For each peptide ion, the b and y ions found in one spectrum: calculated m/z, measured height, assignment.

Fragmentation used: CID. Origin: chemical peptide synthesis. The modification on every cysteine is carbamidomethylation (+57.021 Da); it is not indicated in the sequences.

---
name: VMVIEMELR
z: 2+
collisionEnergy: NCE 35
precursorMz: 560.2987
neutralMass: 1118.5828
masses: [175.12, 231.12, 288.20, 330.18, 339.17, 395.71, 417.25, 443.27, 445.24, 510.76, 548.29, 572.31, 677.33, 703.35, 790.41, 832.39, 889.48, 945.48, 1020.52]
heights: [6, 41, 15, 31, 1, 2, 13, 18, 16, 8, 28, 10, 49, 10, 60, 9, 100, 7, 2]
ann: ["y1", "b2", "y2", "b3", "y5^2", "y6^2", "y3", "b4", "y7^2", "y8^2", "y4", "b5", "y5", "b6", "y6", "b7", "y7", "b8", "y8"]

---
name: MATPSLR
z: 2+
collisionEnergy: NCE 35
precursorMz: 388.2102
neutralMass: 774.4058
masses: [175.12, 203.08, 236.65, 287.17, 288.20, 304.13, 322.69, 375.24, 401.19, 472.29, 488.22, 573.34, 601.30, 644.37]
heights: [22, 38, 2, 30, 1, 42, 1, 2, 1, 90, 1, 100, 1, 29]
ann: ["y1", "b2", "y4^2", "y5^2", "y2", "b3", "y6^2", "y3", "b4", "y4", "b5", "y5", "b6", "y6"]

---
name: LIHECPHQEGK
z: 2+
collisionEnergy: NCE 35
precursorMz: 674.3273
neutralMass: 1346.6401
masses: [364.23, 461.24, 493.28, 561.24, 572.76, 601.27, 617.79, 653.31, 695.35, 855.38, 887.42, 984.42, 1015.48, 1121.48, 1144.52, 1201.54]
heights: [12, 7, 9, 100, 5, 7, 24, 37, 42, 90, 20, 34, 7, 6, 17, 10]
ann: ["b3", "y4", "b4", "y9^2", "b9^2", "b10^2", "y10^2", "b5", "y6", "y7", "b7", "y8", "b8", "y9", "b9", "b10"]

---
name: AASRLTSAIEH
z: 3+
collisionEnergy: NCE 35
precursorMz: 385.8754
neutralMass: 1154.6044
masses: [143.06, 143.08, 156.08, 193.61, 199.61, 230.11, 235.12, 250.15, 278.64, 285.12, 300.68, 329.16, 344.19, 379.71, 386.21, 398.20, 436.25, 463.76, 469.24, 499.30, 500.77, 507.27, 542.79, 556.27, 600.35, 657.32, 687.38, 758.42, 770.40, 871.50]
heights: [7, 7, 9, 1, 1, 1, 3, 1, 7, 3, 9, 3, 3, 30, 1, 9, 2, 2, 7, 2, 1, 100, 11, 13, 3, 1, 1, 1, 1, 1]
ann: ["y2^2", "b2", "y1", "b4^2", "y3^2", "b3", "y4^2", "b5^2", "y5^2", "y2", "b6^2", "y6^2", "b7^2", "b8^2", "b4", "y3", "b9^2", "y8^2", "y4", "b5", "b10^2", "y9^2", "y10^2", "y5", "b6", "y6", "b7", "b8", "y7", "b9"]

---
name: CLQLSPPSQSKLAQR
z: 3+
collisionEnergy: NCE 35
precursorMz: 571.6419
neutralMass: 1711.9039
masses: [175.12, 244.15, 274.12, 303.18, 308.20, 374.21, 402.18, 415.75, 459.26, 487.30, 515.26, 556.31, 599.83, 602.30, 613.81, 615.39, 656.37, 670.36, 702.43, 720.40, 769.90, 776.94, 796.40, 830.48, 883.43, 917.52, 1011.49, 1014.57, 1111.62, 1198.65]
heights: [8, 4, 15, 1, 1, 2, 19, 2, 1, 9, 22, 70, 100, 64, 1, 3, 83, 8, 3, 98, 32, 2, 1, 2, 8, 1, 1, 2, 1, 1]
ann: ["y1", "y4^2", "b2", "y2", "y5^2", "y3", "b3", "y7^2", "y8^2", "y4", "b4", "y10^2", "y11^2", "b5", "b11^2", "y5", "y12^2", "b12^2", "y6", "y13^2", "b14^2", "y14^2", "b7", "y7", "b8", "y8", "b9", "y9", "y10", "y11"]

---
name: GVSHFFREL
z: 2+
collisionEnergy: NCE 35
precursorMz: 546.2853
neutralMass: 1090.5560
masses: [157.10, 191.10, 244.13, 261.14, 338.17, 356.19, 381.19, 416.22, 417.25, 424.72, 468.24, 480.74, 517.77, 528.26, 564.31, 675.32, 711.38, 831.43, 848.44, 935.47, 960.47, 1034.54]
heights: [1, 1, 2, 1, 1, 1, 10, 10, 14, 63, 100, 33, 3, 35, 51, 6, 85, 3, 11, 13, 1, 1]
ann: ["b2", "b4^2", "b3", "y2", "b6^2", "y5^2", "b4", "b7^2", "y3", "y6^2", "y7^2", "b8^2", "y8^2", "b5", "y4", "b6", "y5", "b7", "y6", "y7", "b8", "y8"]

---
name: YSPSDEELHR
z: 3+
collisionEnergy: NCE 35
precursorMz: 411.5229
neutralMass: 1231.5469
masses: [156.59, 175.12, 213.13, 251.10, 277.66, 312.18, 342.18, 348.16, 425.26, 435.19, 443.21, 529.72, 535.25, 550.21, 554.30, 679.26, 683.35, 798.37, 808.30, 885.41, 921.38]
heights: [1, 5, 4, 100, 1, 4, 8, 1, 4, 1, 9, 1, 31, 2, 2, 1, 1, 2, 2, 1, 1]
ann: ["y2^2", "y1", "y3^2", "b2", "y4^2", "y2", "y5^2", "b3", "y3", "b4", "y7^2", "b9^2", "y9^2", "b5", "y4", "b6", "y5", "y6", "b7", "y7", "b8"]

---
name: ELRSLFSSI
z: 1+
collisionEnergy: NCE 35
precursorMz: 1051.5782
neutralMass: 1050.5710
masses: [306.17, 399.24, 453.23, 486.27, 566.32, 599.35, 746.42, 809.45, 833.45, 920.48, 922.54]
heights: [1, 5, 1, 4, 1, 3, 4, 16, 4, 32, 100]
ann: ["y3", "b3", "y4", "b4", "y5", "b5", "b6", "y7", "b7", "b8", "y8"]

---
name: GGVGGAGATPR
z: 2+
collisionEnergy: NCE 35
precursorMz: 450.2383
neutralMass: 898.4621
masses: [175.12, 214.12, 251.14, 271.14, 272.17, 315.17, 328.16, 343.68, 373.22, 393.22, 399.20, 444.26, 501.28, 527.26, 572.32, 628.30, 629.34, 686.36, 725.36, 785.43]
heights: [6, 8, 2, 6, 14, 3, 4, 9, 27, 9, 33, 100, 51, 13, 14, 7, 15, 19, 2, 1]
ann: ["y1", "b3", "y5^2", "b4", "y2", "y7^2", "b5", "y8^2", "y3", "y9^2", "b6", "y4", "y5", "b8", "y6", "b9", "y7", "y8", "b10", "y9"]

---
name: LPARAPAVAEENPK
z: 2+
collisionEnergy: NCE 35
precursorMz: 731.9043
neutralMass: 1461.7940
masses: [211.14, 244.17, 282.18, 339.21, 358.21, 388.74, 424.26, 429.22, 438.28, 477.75, 487.25, 488.78, 509.32, 513.27, 553.30, 591.32, 606.37, 610.33, 616.29, 626.84, 658.85, 675.36, 677.41, 687.33, 776.48, 786.40, 847.51, 857.44, 954.49, 976.56, 1025.53, 1105.60, 1181.63, 1219.64, 1252.66, 1316.70, 1349.72]
heights: [1, 24, 1, 1, 11, 1, 3, 1, 10, 1, 19, 5, 7, 1, 4, 14, 1, 6, 6, 5, 5, 17, 9, 15, 30, 5, 21, 1, 17, 55, 15, 44, 1, 100, 1, 1, 1]
ann: ["b2", "y2", "b3", "b7^2", "y3", "b8^2", "b9^2", "y8^2", "b4", "y9^2", "y4", "b10^2", "b5", "y10^2", "b11^2", "y11^2", "b6", "b12^2", "y5", "y12^2", "b13^2", "y13^2", "b7", "y6", "b8", "y7", "b9", "y8", "y9", "b10", "y10", "b11", "y11", "b12", "y12", "b13", "y13"]